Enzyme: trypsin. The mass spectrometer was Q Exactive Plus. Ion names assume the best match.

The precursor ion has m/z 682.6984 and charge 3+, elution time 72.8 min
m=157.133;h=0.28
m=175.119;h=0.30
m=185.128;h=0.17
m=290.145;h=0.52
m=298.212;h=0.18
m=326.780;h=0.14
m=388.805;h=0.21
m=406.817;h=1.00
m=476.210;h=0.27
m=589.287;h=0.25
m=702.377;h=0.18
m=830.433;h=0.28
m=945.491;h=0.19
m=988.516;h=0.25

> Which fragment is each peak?
- 157.133: a2
- 175.119: y1
- 185.128: b2
- 290.145: y2
- 298.212: b3
- 476.210: y4
- 589.287: y5
- 702.377: y6
- 830.433: y8
- 945.491: b9
- 988.516: y10

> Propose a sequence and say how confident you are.
ALLYAAVNELSAGALLADDR
P(correct): 99%

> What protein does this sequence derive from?
Tetratricopeptide repeat protein 37 (ttc37, Q6DFB8), residues 1232 to 1251 (shared; other genes: 2).

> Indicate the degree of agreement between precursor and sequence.
Since the calculated m/z is 682.7004, the error works out to -2.9 ppm.